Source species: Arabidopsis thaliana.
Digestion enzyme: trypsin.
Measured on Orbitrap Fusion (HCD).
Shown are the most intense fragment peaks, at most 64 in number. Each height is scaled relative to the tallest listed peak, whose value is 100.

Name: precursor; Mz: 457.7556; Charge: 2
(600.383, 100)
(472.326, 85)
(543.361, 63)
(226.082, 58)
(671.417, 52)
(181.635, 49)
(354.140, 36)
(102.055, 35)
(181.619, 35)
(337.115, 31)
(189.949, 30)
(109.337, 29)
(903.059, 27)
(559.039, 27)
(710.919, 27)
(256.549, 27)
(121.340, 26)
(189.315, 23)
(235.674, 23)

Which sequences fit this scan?
ENAGAALIR
P(correct): 99%

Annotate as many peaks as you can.
472.326 -> y4, 543.361 -> y5, 600.383 -> y6, 671.417 -> y7, 226.082 -> b2-H2O, 354.140 -> b4-H2O, 102.055 -> a1

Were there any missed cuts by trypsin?
Zero missed sites.

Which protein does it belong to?
Chaperonin 60 subunit alpha 1, chloroplastic (CPN60A1, P21238), residues 111 to 119; number of other genes with the same peptide: 1.

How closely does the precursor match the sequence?
The theoretical m/z is 457.7563, which gives an error of -1.6 ppm.